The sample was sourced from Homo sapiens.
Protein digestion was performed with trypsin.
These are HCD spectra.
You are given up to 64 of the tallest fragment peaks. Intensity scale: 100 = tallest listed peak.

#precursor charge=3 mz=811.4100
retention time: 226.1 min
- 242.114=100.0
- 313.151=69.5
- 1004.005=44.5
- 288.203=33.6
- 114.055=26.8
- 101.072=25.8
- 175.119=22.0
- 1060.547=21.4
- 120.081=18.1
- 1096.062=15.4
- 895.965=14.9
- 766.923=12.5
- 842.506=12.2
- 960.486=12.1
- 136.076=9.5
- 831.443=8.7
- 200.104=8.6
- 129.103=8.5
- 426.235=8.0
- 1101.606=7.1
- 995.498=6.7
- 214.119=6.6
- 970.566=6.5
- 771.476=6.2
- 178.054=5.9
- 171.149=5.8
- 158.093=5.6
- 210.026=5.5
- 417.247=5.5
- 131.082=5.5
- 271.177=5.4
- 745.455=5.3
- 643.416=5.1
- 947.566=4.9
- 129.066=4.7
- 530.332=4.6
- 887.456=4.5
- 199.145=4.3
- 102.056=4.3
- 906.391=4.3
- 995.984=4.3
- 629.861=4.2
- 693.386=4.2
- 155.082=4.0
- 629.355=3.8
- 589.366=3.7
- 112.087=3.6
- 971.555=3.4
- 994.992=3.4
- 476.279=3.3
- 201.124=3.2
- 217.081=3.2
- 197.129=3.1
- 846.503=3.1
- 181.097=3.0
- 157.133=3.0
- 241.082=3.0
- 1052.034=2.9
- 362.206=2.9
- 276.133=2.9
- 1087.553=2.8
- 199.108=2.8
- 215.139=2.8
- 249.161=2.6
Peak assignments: 175.12 y1 +R, 288.20 y2 +L, 417.25 y3 +E, 530.33 y4 +L, 643.42 y5 +L, 771.48 y6 +Q, 842.51 y7 +A, 970.57 y8 +Q, 1101.61 y9 +M, 629.36 y10++ +R, 693.39 y11++ +Q, 766.92 y12++ +F, 831.44 y13++ +E, 895.97 y14++ +E, 960.49 y15++ +E, 1004.01 y16++ +S, 1060.55 y17++ +L, 1096.06 y18++ +A, 114.06 b1 +[Acetyl]-A, 242.11 b2 +Q, 313.15 b3 +A, 426.24 b4 +L, 158.09 y1-NH3, 271.18 y2-NH3, 887.46 y14-NH3++, 994.99 y16-H2O++, 995.50 y16-NH3++, 1052.03 y17-NH3++, 1087.55 y18-NH3++, 214.12 a2, 200.10 internal QA, 201.12 internal LS, 217.08 internal SE, 276.13 internal FQ, 101.07 immonium Q, 102.06 immonium E, 112.09 immonium R-NH3, 120.08 immonium F, 629.86 y10++ 13C
Best match: [Acetyl]-AQALSEEEFQRMQAQLLELR
Certainty: 99%
Chemical formula: C104H170N30O35S | Precursor error: -3.4 ppm | Explained intensity: 84% | Cleavages seen: 19 of 19 | From protein: GRIP1-associated protein 1 (GRIPAP1, Q4V328) | Position in protein: 2-21 | Species: Homo sapiens | Measured neutral mass: 2431.208 Da | Order taken from the database: none